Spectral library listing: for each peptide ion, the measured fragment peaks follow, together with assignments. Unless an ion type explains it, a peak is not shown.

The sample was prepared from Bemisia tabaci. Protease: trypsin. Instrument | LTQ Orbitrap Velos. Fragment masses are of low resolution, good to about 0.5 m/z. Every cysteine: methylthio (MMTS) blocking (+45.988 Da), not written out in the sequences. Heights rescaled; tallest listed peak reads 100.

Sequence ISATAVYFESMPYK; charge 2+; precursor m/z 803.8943
407.44 41 y3+
408.47 8 y3+ iso1
525.31 17 b6-H2O+
526.32 6 b6-H2O+ iso1
538.25 46 y4+
539.25 16 y4+ iso1
543.29 12 b6+
544.31 4 b6+ iso1
625.29 22 y5+
626.30 8 y5+ iso1
688.33 13 b7-H2O+
689.30 4 b7-H2O+ iso1
706.40 10 b7+
754.37 22 y6+
795.06 39 precursor-H2O++
835.41 5 b8-H2O+
836.25 3 b8-H2O+ iso1
853.45 5 b8+
901.34 41 y7+
902.33 25 y7+ iso1
964.42 4 b9-H2O+
982.40 7 b9+
1051.32 17 b10-H2O+
1052.35 9 b10-H2O+ iso1
1064.31 100 y8+
1065.35 60 y8+ iso1
1069.32 19 b10+
1070.35 11 b10+ iso1
1163.38 43 y9+
1164.38 33 y9+ iso1
1182.41 21 b11-H2O+
1183.40 14 b11-H2O+ iso1
1200.39 16 b11+
1201.40 10 b11+ iso1
1234.44 17 y10+
1235.42 10 y10+ iso1
1335.44 7 y11+
1336.49 5 y11+ iso1
1406.50 4 y12+
Probability: 99%

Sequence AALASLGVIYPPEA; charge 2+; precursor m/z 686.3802
413.41 100 y4+
509.35 11 b6-H2O+
527.30 11 b6+
576.21 55 y5+
577.19 4 y5+ iso1
584.34 4 b7+
665.40 20 b8-H2O+
778.53 15 b9-H2O+
788.48 5 y7+
796.46 70 b9+
845.41 17 y8+
941.47 21 b10-H2O+
958.52 13 y9+
959.43 100 b10+
Probability: 99%